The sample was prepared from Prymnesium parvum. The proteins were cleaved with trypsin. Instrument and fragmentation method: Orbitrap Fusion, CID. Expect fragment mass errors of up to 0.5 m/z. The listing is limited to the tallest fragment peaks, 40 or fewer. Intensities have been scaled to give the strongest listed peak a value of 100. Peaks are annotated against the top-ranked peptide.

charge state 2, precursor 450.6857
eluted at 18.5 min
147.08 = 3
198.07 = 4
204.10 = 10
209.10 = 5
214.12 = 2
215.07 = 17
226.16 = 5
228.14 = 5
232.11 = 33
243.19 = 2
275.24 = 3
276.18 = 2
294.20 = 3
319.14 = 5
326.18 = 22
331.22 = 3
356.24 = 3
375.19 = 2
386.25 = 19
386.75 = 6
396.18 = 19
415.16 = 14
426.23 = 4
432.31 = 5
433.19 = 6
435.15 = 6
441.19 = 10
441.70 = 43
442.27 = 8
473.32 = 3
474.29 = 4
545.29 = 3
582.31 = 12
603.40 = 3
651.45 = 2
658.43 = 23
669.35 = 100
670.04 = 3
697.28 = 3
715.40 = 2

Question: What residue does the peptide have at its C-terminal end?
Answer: The residue is lysine (K).

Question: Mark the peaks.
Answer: 147.08 [y1], 275.24 [y3], 435.15 [y4], 582.31 [y5], 669.35 [y6], 415.16 [y7++], 232.11 [b2], 319.14 [b3], 697.28 [b6], 326.18 [y6-H2O++], 214.12 [b2-H2O], 215.07 [b2-NH3], 204.10 [a2 or y2], 441.70 [parent-H2O++]

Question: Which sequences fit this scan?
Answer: AC[+57.0215]SFC[+57.0215]AGK
Estimated confidence: 0.99